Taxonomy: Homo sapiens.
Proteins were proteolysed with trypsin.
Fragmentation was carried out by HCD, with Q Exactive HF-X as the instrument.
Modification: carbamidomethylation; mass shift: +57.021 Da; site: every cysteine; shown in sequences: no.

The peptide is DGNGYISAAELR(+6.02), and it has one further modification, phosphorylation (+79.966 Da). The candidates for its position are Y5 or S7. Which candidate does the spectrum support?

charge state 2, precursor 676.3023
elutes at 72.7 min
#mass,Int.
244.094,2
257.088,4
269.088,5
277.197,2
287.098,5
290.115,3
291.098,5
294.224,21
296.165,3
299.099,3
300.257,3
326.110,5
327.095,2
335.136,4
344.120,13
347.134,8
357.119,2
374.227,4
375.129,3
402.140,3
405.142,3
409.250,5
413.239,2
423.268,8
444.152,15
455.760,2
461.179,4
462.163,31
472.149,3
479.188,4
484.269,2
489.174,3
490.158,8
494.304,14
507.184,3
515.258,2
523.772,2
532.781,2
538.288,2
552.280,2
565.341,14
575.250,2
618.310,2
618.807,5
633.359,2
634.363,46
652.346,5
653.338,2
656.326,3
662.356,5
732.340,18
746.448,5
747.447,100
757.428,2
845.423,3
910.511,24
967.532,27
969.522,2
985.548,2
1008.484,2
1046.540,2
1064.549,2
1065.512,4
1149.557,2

The site that agrees with b5 at 507.184, y6 at 732.340 and y7 at 845.423 is S7 and not Y5. The answer is S7, corresponding to DGNGYIS(+79.97)AAELR(+6.02).

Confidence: near certain, 99%
Interpreted peaks:
269.088 → b3-H2O
277.197 → y2-NH3
287.098 → b3
294.224 → y2
326.110 → b4-H2O
327.095 → b4-NH3
335.136 → internal NGY
344.120 → b4
374.227 → y7-H3PO4²⁺
423.268 → y3
444.152 → internal YIS(+79.97)
455.760 → y8-H3PO4²⁺
479.188 → a5
484.269 → y9-H3PO4²⁺
489.174 → b5-H2O
490.158 → b5-NH3
494.304 → y4
507.184 → b5
565.341 → y5
634.363 → y6-H3PO4
732.340 → y6
747.447 → y7-H3PO4
845.423 → y7
910.511 → y8-H3PO4
967.532 → y9-H3PO4
1008.484 → y8
1065.512 → y9